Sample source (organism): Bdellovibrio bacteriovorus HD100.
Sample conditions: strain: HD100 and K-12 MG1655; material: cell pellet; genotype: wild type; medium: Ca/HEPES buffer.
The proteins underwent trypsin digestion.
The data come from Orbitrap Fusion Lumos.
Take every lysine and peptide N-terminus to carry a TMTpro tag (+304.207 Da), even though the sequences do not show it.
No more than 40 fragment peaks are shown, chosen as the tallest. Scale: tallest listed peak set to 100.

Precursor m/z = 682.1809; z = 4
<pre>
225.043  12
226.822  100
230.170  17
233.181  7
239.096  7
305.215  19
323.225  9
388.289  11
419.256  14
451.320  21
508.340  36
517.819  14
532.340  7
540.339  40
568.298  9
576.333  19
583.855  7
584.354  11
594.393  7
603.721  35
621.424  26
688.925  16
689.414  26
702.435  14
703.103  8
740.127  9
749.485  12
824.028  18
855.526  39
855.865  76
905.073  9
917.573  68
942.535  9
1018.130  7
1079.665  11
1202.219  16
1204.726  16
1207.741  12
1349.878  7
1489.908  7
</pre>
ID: NIKDSPIKPAQLGK
ID confidence: 99%
Not ruled out: nothing close
Mods: only the fixed ones
Calculated monoisotopic mass: 2724.7008 Da
Mass error: -2.3 ppm
Share of listed intensity explained: 46%
Cleavages seen: 10 of 13
From protein: Aspartyl/glutamyl-tRNA(Asn/Gln) amidotransferase subunit B (gatB, P61341)
Order taken from the database: K3-D4, P6-I7, P9-A10
Peak labels:
<pre>
225.043  12 "unknown"
226.822  100 "unknown"
230.170  17 "unknown"
233.181  7 "unknown"
239.096  7 "unknown"
305.215  19 "whole tag"
323.225  9 "unknown"
388.289  11 "unknown"
419.256  14 "b1"
451.320  21 "y1"
508.340  36 "y2"
517.819  14 "unknown"
532.340  7 "b2"
540.339  40 "b4²⁺"
568.298  9 "unknown"
576.333  19 "unknown"
583.855  7 "b5²⁺"
584.354  11 "unknown"
594.393  7 "unknown"
603.721  35 "b8³⁺"
621.424  26 "y3"
688.925  16 "b7²⁺"
689.414  26 "unknown"
702.435  14 "b11³⁺"
703.103  8 "unknown"
740.127  9 "b12³⁺"
749.485  12 "y4"
824.028  18 "y10²⁺"
855.526  39 "unknown"
855.865  76 "unknown"
905.073  9 "b8²⁺"
917.573  68 "y6"
942.535  9 "unknown"
1018.130  7 "unknown"
1079.665  11 "b4"
1202.219  16 "unknown"
1204.726  16 "unknown"
1207.741  12 "unknown"
1349.878  7 "y7"
1489.908  7 "unknown"
</pre>